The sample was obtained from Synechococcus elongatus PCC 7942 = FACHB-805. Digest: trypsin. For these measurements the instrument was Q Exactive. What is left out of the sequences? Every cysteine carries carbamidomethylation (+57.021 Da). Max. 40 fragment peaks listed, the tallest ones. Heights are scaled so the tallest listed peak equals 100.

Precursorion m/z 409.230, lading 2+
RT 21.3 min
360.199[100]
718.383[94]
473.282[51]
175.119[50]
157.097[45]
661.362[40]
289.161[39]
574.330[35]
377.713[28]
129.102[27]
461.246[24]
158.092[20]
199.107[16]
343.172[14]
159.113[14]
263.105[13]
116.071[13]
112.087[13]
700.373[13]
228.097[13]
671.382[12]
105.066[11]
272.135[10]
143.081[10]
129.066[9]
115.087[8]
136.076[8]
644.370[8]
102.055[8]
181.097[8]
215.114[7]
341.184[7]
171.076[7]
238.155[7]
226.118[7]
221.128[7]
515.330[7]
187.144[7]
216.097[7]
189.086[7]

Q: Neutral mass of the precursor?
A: 816.445 Da, i.e. (m/z − 1.00728) × 2.

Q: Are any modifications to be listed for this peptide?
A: Negative.

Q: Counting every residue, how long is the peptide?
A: 9 residues in total.

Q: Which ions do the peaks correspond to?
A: 112.087 [imm(R-NH3)], 129.066 [internal AG], 129.102 [a2+], 157.097 [b2+], 158.092 [y1-NH3+], 171.076 [internal ST-H2O], 175.119 [y1+], 189.086 [internal ST], 215.114 [y2-NH3+], 226.118 [b3-H2O+], 272.135 [y3-NH3+], 289.161 [y3+], 343.172 [y4-NH3+], 360.199 [y4+], 473.282 [y5+], 574.330 [y6+], 661.362 [y7+], 700.373 [y8-H2O+], 718.383 [y8+]

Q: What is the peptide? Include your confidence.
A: VGSTLAGGR (99%)

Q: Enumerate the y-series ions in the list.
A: y1, y3, y4, y5, y6, y7 and y8.

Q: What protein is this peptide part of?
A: Lipoprotein (Synpcc7942_0168, Q31RW9), residues 161 to 169; the same sequence is also encoded elsewhere (other genes: 1).

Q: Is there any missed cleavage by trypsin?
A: None.

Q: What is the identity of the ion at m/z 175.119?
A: The ion y1+ accounts for m/z 175.119: the last residue (R), charge 1+.